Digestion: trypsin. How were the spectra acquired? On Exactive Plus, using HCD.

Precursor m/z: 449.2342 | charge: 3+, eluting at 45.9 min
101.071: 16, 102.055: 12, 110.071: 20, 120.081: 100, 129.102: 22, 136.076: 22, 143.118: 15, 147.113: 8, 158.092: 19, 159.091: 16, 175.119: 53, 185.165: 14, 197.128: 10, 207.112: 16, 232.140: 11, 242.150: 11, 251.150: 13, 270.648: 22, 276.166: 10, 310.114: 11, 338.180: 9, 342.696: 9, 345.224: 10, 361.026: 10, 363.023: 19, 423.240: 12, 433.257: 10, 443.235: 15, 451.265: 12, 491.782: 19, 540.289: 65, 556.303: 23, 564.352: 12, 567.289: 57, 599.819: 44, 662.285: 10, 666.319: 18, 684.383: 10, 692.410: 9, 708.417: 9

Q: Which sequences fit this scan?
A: GDHLSVGIGSFTR - confident, 99%

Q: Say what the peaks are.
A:
imm. F	120.081
y5	567.289
y1	175.119
imm. H	110.071
y1-NH3	158.092
b7	666.319
b3	310.114
y2	276.166
Probably mixed in: IHSIIQLPGNPR, charge 3, m/z 448.93; its peaks: b2 251.150, b3 338.180, y4 443.235, b4 451.265, y5 540.289, b5 564.352, b6 692.410